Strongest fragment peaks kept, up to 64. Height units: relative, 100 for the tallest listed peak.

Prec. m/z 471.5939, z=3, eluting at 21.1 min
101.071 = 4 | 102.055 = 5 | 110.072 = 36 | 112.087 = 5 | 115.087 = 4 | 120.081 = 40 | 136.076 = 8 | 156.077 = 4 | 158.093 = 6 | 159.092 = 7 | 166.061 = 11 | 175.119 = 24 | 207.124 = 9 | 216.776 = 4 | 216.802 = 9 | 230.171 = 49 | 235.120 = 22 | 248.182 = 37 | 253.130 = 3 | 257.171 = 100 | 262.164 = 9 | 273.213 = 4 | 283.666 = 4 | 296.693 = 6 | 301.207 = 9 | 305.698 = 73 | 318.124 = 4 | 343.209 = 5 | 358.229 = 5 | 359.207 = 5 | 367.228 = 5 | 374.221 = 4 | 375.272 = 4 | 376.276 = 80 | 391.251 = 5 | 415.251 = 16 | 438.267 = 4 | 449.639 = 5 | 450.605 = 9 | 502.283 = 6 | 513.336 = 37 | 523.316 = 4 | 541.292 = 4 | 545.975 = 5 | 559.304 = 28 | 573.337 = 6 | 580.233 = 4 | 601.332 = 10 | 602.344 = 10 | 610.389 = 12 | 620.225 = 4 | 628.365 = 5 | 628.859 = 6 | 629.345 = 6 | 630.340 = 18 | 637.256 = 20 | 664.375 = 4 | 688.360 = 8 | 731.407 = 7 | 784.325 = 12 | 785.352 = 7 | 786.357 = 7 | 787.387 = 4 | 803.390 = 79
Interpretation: [TMT6plex]-ANWSDPHK[TMT6plex]
Estimated probability: 98%
Modifications: a TMT 6/10/11-plex tag on the N-terminus and a TMT 6/10/11-plex tag on K8
Elemental formula: C58[13C]8H99N15[15N]2O17
Theoretical neutral mass: 1411.7614 Da
Mass error: -1.1 ppm
Matched intensity: 59%
Protein: L-xylulose reductase (Dcxr, Q920P0)
Protein positions: 189-196
Organism: Rattus norvegicus
Residues whose order the peaks leave open: none
Annotation: imm H 110.072 | imm W 159.092 | int PH-CO 207.124 | tag ion 230.171 | int PH 235.120 | y2 2+ 257.171 | a1 273.213 | b1 301.207 | y3 2+ 305.698 | y1 376.276 | b2 415.251 | y2 513.336 | a3 573.337 | b3 601.332 | y3 610.389 | b4 688.360 | b5-NH3 786.357 | b5 803.390

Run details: This one is from Rattus norvegicus. Recorded for this sample: material: adenohypophysis; multiplexed conditions: negative control and GnRH (gonadorelin) treated. Protease: trypsin. Precursors were fragmented using HCD; instrument: Q Exactive HF.